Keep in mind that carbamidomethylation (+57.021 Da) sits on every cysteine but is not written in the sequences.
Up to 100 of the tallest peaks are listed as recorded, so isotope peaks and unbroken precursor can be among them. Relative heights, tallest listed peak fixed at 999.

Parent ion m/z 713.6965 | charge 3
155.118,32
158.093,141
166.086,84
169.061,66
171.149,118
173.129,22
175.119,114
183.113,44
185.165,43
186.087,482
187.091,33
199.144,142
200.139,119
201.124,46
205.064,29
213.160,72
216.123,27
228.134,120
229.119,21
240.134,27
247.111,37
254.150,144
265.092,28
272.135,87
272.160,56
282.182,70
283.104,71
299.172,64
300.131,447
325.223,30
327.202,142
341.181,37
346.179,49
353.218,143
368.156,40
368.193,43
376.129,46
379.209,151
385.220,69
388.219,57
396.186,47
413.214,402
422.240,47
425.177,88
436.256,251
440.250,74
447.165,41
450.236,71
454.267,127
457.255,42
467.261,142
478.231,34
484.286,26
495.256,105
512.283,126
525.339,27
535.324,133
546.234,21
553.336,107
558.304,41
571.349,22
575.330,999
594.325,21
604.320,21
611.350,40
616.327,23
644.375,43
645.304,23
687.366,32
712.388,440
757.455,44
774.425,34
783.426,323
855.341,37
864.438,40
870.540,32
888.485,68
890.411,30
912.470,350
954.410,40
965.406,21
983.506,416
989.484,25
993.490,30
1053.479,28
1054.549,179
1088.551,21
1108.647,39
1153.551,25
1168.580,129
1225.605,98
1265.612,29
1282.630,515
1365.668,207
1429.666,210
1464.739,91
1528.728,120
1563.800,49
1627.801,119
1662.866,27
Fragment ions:
a2+	158.093
b2-NH3+	169.061
VV-CO internal	171.149
y1+	175.119
LV-CO internal	185.165
b2+	186.087
b2+ isotope	187.091
VV internal	199.144
NL-CO internal	200.139
M(ox)G internal	205.064
LV internal	213.160
NL internal	228.134
VM(ox) internal	247.111
PVG internal	254.150
a3+	272.135
b3-NH3+	283.104
ANL internal	299.172
b3+	300.131
NLV internal	327.202
VVM(ox) internal	346.179
M(ox)GGN internal	376.129
y3+	379.209
a4+	385.220
b4-NH3+	396.186
b4+	413.214
a5+	484.286
b5-NH3+	495.256
b5+	512.283
y5-NH3+	558.304
y5+	575.330
b6-NH3+	594.325
b6+	611.350
y7+	783.426
y8+	912.470
y9+	983.506
y10+	1054.549
y11+	1168.580
y12+	1225.605
y13-NH3+	1265.612
y13+	1282.630
y14-CH4SO+	1365.668
y14+	1429.666
y15-CH4SO+	1464.739
y15+	1528.728
y16-CH4SO+	1563.800
y16+	1627.801
y17-CH4SO+	1662.866
Leading candidate: NANLVVVM(ox)GGNAAEAHPVGFR (firm, 99%)
Modified residues: oxidation on M8; Formula: C92H147N29O28S; Monoisotopic mass: 2138.0691 Da; Precursor error: -0.7 ppm; Share of listed intensity explained: 70%; Backbone bonds with an ion: 16 of 20; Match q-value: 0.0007; Precursor neutral mass: 2138.068 Da; Order not shown by the fragments: N1-A2, A15-H16, P17-V18, G19-F20

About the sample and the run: Proteolytic enzyme: trypsin. The data come from Q Exactive. These are deconvoluted peaks, so an ion of higher charge, the precursor included, can appear at its 1+ m/z.